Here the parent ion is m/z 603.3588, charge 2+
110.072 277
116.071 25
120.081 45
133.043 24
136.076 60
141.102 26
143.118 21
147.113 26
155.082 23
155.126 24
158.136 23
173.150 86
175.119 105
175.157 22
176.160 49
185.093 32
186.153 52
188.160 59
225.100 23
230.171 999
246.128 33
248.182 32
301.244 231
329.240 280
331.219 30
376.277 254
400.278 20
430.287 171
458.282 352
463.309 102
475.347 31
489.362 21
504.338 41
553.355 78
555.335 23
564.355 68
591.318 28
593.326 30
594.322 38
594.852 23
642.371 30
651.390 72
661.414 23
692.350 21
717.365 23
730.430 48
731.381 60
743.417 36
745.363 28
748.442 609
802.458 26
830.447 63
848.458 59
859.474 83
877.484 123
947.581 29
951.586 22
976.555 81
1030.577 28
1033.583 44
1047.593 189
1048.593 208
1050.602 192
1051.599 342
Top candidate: (tmt)-VEPSTSK(tmt)
Est. probability: 99%
Close rivals: none found
Formula: C47[13C]8H94N10[15N]2O17 | Calculated mass: 1204.7069 Da | Error: -3.2 ppm | Bond coverage: 6 of 6 | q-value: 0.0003
Interpreted peaks: 230.171 is tag ion, 748.442 is y5+, 458.282 is b2+, 329.240 is b1+, 376.277 is y1+, 301.244 is a1+, 430.287 is a2+, 877.484 is y6+, 463.309 is y2+, 859.474 is y6-H2O+, 651.390 is y4+, 564.355 is y3+, 830.447 is b6+, 730.430 is y5-H2O+, 743.417 is b5+, 185.093 is int PS, 642.371 is b4+, 802.458 is a6+, 594.852 is precursor-NH3++, 555.335 is b3+

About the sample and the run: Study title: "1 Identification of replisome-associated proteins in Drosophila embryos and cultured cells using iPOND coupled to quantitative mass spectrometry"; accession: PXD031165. Sample: Drosophila melanogaster. Conditions of this sample: extract: iPOND streptavidin pull-down of EdU-labelled nascent chromatin; multiplexed conditions: EdU pulse and thymidine chase replicates. enzyme=trypsin. Ion dissociation was performed by HCD.